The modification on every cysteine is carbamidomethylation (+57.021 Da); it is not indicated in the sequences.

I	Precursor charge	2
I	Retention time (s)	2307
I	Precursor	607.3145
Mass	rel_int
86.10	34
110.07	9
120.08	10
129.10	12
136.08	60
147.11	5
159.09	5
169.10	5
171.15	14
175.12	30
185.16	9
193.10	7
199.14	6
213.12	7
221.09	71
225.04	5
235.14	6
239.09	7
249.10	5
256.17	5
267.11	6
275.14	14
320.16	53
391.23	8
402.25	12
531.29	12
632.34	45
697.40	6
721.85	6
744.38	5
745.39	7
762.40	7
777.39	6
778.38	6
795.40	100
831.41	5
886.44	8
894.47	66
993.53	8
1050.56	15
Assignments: y1 +R = 175.12, y3 +LN = 402.25, y4 +E = 531.29, y5 +T = 632.34, y6 +Y = 795.40, y7 +V = 894.47, y8 +V = 993.53, y9 +G = 1050.56, b2 +YG = 221.09, b3 +V = 320.16, y6-H2O = 777.39, a2 = 193.10, int VV-CO = 171.15, int VV = 199.14, int GVV = 256.17, immonium L/I = 86.10, immonium Y = 136.08
Peptide call: YGVVYTELNR [99%]
Theoretical neutral mass: 1212.6139 Da; Error: +0.5 ppm; Matched intensity: 77%; Bonds covered: 8 of 9

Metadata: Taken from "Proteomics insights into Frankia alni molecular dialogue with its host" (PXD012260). Sample: Frankia alni ACN14a. The sample: strain: ACN14a. The proteins were cleaved with trypsin. The spectra were recorded on Q Exactive.